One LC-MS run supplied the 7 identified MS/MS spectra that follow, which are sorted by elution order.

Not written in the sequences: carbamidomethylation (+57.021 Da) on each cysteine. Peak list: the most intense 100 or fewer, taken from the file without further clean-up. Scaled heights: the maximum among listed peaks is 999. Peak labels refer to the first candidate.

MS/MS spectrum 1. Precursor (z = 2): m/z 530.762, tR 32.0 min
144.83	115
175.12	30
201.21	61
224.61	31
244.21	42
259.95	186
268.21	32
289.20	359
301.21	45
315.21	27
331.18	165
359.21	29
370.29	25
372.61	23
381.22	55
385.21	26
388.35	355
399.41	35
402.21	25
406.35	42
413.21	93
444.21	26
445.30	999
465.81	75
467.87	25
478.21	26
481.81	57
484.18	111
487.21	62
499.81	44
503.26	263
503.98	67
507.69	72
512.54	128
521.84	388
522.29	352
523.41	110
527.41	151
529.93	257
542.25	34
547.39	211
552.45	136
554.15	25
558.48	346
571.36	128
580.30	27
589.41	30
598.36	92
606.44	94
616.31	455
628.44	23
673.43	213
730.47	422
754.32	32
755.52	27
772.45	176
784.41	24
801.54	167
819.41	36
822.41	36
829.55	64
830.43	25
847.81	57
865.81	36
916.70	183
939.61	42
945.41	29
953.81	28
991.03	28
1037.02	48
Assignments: y(1) 175.12, y(2) 289.20, y(3) 388.35, y(4) 445.30, y(5) 558.48, y(6) 673.43, y(7) 730.47, y(8) 801.54, y(9) 916.70, b(4) 331.18, b(6) 503.26, b(7) 616.31, b(9) 772.45, y(8)-NH3 784.41, b(7)-H2O 598.36, b(9)-H2O 754.32, parent-H2O++ 521.84
Proposed peptides:
#1 SGDAGDIGVNR	99%
Cleavages seen: 9 of 10
Protein: Electron transfer flavoprotein, subunit alpha (etfA1, A0A975B9G1)

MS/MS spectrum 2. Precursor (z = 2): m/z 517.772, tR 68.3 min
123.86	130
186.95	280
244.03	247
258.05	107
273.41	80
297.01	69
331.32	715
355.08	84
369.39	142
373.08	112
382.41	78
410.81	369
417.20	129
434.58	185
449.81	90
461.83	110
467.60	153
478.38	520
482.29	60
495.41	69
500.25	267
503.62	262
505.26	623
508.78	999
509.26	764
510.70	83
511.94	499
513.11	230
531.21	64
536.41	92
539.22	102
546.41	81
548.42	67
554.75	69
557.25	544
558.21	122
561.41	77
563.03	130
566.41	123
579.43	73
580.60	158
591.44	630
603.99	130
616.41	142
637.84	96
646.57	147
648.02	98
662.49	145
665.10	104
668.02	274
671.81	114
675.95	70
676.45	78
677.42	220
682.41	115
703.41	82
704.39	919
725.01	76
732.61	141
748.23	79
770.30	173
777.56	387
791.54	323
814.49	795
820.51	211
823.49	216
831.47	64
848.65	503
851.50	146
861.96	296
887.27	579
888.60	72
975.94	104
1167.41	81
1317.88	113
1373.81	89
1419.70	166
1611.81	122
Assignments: y(2) 244.03, y(3) 331.32, y(4) 478.38, y(5) 591.44, y(6) 662.49, y(7) 777.56, y(8) 848.65, b(2) 186.95, b(3) 258.05, b(4) 373.08, b(6) 557.25, b(7) 704.39, b(8) 791.54, b(9) 888.60, y(8)-NH3 831.47, b(4)-H2O 355.08, b(6)-H2O 539.22, a(7) 676.45, parent-H2O++ 508.78, b(6) isotope 558.21
Proposed peptides:
#1 GEADAIFSPK	99%
Cleavages seen: 8 of 9
Protein: ABC transporter, solute-binding protein family 3 (dnl_02500, A0A975GEA5)

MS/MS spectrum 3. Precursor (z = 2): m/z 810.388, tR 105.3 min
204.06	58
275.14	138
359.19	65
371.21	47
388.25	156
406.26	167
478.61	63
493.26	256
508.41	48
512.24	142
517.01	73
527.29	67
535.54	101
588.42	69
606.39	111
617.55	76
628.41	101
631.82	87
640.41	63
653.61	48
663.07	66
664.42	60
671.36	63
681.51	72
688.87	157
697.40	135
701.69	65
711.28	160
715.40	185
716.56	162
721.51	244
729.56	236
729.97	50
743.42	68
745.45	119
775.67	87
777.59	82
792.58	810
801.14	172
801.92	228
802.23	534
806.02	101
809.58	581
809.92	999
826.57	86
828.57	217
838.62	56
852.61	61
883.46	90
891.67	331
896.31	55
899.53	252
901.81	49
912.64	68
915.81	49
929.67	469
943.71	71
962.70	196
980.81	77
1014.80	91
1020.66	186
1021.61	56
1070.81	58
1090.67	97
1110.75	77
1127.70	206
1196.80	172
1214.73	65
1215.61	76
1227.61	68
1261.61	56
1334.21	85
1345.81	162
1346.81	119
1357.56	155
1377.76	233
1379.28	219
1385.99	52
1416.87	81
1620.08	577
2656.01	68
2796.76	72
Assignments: y(2) 204.06, y(3) 275.14, y(4) 406.26, y(5) 493.26, y(6) 606.39, y(7) 721.51, y(8) 792.58, y(9) 891.67, y(10) 962.70, y(11) 1090.67, b(7) 729.56, b(8) 828.57, b(9) 899.53, b(10) 1014.80, b(11) 1127.70, b(12) 1214.73, b(13) 1345.81, b(14) 1416.87, y(4)-H2O 388.25, y(6)-H2O 588.42, b(5)-H2O 512.24, b(6)-H2O 640.41, b(11)-NH3 1110.75, b(12)-H2O 1196.80, b(13) isotope 1346.81
Proposed peptides:
#1 ISEEAQAVADLSMAGK	99%
Cleavages seen: 10 of 15
Protein: Pre-peptidase C-terminal domain-containing protein (dnl_40510, A0A975GHN1)

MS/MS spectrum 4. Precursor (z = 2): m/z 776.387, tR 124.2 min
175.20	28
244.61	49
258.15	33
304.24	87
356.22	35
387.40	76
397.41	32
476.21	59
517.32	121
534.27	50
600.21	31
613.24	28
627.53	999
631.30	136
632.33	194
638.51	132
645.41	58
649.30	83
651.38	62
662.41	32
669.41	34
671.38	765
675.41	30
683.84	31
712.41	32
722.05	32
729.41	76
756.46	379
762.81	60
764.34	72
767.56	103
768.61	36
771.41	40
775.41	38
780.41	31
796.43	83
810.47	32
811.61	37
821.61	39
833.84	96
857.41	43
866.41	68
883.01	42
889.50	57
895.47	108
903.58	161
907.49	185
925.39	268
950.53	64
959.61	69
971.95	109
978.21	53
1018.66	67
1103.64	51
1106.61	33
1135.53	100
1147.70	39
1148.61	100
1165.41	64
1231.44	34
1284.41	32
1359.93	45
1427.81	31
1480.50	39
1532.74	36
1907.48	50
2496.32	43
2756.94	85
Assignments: y(1) 175.20, y(2) 304.24, y(5) 627.53, y(6) 756.46, y(7) 903.58, y(8) 1018.66, y(9) 1147.70, y(10)++ 638.51, b(4) 534.27, b(5) 649.30, b(6) 796.43, b(7) 925.39, b(9) 1135.53, b(4)-NH3 517.32, b(5)-H2O 631.30, b(5)-NH3 632.33, b(7)-H2O 907.49, parent-H2O++ 767.56
Proposed peptides:
#1 EFQEDFEPILER	99%
Cleavages seen: 9 of 11
Protein: CO-methylating acetyl-CoA synthase (cdhC, A0A975B8J2)

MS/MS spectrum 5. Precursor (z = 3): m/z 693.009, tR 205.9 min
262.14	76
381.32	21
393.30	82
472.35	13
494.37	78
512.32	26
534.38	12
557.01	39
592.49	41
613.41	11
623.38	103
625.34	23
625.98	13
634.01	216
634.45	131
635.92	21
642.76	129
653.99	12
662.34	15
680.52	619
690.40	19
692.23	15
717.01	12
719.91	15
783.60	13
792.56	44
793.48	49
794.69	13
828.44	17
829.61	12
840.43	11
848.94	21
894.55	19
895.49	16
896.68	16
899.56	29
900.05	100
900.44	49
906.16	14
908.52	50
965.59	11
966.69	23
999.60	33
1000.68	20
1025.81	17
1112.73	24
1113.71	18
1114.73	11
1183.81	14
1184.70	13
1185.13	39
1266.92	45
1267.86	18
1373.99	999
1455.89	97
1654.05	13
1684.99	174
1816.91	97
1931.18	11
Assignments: y(2) 262.14, y(3) 393.30, y(5) 623.38, y(6) 680.52, y(7) 793.48, y(8) 894.55, y(9) 965.59, y(16)++ 848.94, b(4) 381.32, b(5) 512.32, b(10) 999.60, b(11) 1112.73, b(11)++ 557.01, b(12) 1183.81, b(12)++ 592.49, b(13)++ 642.76, b(16)++ 792.56, b(17) 1684.99, b(18)++ 908.52, b(13)-H2O 1266.92, b(13)-H2O++ 634.01, b(18)-H2O++ 899.56, b(10) isotope 1000.68, b(11) isotope 1113.71, b(12) isotope 1184.70, b(13)-H2O isotope 1267.86
Proposed peptides:
#1 GPILMDTVTALATLGETMDK	99%
Cleavages seen: 11 of 19
Protein: AprA (aprA, A6YCU1)

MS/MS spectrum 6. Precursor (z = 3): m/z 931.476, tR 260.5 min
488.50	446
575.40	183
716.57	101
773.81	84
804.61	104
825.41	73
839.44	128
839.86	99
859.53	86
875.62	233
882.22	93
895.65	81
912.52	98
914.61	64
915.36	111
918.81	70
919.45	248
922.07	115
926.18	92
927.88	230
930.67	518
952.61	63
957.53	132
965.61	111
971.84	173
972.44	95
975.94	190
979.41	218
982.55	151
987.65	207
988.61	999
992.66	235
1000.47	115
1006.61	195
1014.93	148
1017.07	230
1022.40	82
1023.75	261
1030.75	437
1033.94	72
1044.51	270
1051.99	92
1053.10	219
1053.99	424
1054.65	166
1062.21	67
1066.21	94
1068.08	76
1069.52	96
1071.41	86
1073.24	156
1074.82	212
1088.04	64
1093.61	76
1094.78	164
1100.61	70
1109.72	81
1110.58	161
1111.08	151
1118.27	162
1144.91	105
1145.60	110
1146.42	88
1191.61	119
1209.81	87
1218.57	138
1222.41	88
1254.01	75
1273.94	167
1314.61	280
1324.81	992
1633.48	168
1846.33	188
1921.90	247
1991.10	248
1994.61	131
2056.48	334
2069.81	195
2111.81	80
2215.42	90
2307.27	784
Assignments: y(4) 488.50, y(5) 575.40, b(10) 1100.61, b(13)++ 716.57, b(18)++ 988.61, b(19)++ 1053.10, b(20)++ 1109.72, y(8)-H2O 912.52, y(19)-H2O++ 1066.21, y(14)++ or b(14)++ 773.81
Proposed peptides:
#1 ADITKDDVIEFIANMSVLELSELVK	99%
Cleavages seen: 6 of 24
Protein: Large ribosomal subunit protein bL12 (rplL, A0A975B4V0)

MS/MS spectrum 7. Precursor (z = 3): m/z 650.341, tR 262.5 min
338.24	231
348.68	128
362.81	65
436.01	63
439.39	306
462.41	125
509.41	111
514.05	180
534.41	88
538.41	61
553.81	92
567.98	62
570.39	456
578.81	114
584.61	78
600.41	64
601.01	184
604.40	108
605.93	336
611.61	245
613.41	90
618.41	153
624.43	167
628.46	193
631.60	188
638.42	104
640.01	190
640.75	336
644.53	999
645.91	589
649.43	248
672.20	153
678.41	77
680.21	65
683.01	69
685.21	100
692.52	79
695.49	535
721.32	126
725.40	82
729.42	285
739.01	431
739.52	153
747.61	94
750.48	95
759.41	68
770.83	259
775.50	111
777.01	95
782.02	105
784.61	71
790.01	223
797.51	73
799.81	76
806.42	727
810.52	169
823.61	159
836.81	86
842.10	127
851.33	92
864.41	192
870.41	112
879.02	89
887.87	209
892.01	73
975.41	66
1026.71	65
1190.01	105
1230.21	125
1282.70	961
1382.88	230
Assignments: y(2) 338.24, y(3) 439.39, y(5) 624.43, y(6) 739.52, y(7) 810.52, y(8)++ 462.41, y(11)++ 640.01, b(6) 784.61, b(8) 1026.71, b(8)++ 514.05, b(9)++ 570.39, b(10)++ 605.93, b(12) 1382.88, b(14)++ 806.42, b(12)-H2O++ 683.01, b(14)-H2O++ 797.51, b(15)-H2O++ 879.02, parent-H2O+++ 644.53
Proposed peptides:
#1 HYIAWIEIIADGQTYR	99%
Cleavages seen: 9 of 15
Protein: Desulfoferrodoxin (dfx, A0A975B5G4)

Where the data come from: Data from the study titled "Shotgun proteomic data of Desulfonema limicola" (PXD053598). The sample comes from Desulfonema limicola str. Jadebusen. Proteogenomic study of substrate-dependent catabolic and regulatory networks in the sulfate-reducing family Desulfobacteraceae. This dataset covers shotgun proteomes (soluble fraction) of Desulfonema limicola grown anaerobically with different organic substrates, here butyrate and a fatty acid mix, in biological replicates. Cell pellets lysed in urea/thiourea buffer, reduced, alkylated, trypsin in-solution digest; 1 µg peptides on nanoRSLC trap plus 25 cm C18 column, 240-min gradient, captive spray ESI positive, amaZon speed ETD ion trap, top-20 MS/MS. The proteins had been digested by trypsin. Instrument used: Bruker Daltonics amaZon series. Expect fragment mass errors of up to 0.5 m/z.